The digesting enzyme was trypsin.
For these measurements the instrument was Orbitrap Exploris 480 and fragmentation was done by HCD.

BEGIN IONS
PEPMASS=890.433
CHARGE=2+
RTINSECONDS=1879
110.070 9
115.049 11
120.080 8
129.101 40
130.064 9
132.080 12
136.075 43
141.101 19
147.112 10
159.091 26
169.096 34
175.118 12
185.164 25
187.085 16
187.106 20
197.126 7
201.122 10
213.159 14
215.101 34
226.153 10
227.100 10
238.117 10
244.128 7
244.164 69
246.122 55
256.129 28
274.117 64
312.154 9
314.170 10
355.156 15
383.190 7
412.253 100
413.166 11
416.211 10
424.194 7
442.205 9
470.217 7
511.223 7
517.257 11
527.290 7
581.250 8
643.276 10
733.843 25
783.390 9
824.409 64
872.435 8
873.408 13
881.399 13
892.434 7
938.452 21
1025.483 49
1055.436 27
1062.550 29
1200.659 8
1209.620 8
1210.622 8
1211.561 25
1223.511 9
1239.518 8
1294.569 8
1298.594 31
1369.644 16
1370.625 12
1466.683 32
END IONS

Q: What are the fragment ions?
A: 147.11 is y1, 244.16 is y2, 412.25 is y4, 824.41 is y8, 938.45 is y9, 1025.48 is y10, 1211.56 is y11, 1298.59 is y12, 1466.68 is y14, 733.84 is y14++, 215.10 is b2, 314.17 is b3, 129.10 is y1-H2O, 226.15 is y2-H2O, 187.11 is a2, 141.10 is internal PA-CO, 169.10 is internal PA, 197.13 is internal VP, 227.10 is internal PE, 238.12 is internal PAS-H2O, 246.12 is internal SW-CO, 256.13 is internal PAS, 274.12 is internal SW, 312.15 is internal DVP, 383.19 is internal DVPA, 413.17 is internal PEAD, 442.21 is internal PASW, 581.25 is internal PEADPA, 643.28 is internal PASWSN, 159.09 is immonium W

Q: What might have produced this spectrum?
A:
- VDVPASWSNPEADPAPK, probability 99%

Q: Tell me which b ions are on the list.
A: b2 and b3.

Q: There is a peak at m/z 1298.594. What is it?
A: m/z: 1298.594 | Ion: y12 | Description: the last 12 residues (SWSNPEADPAPK), charge 1+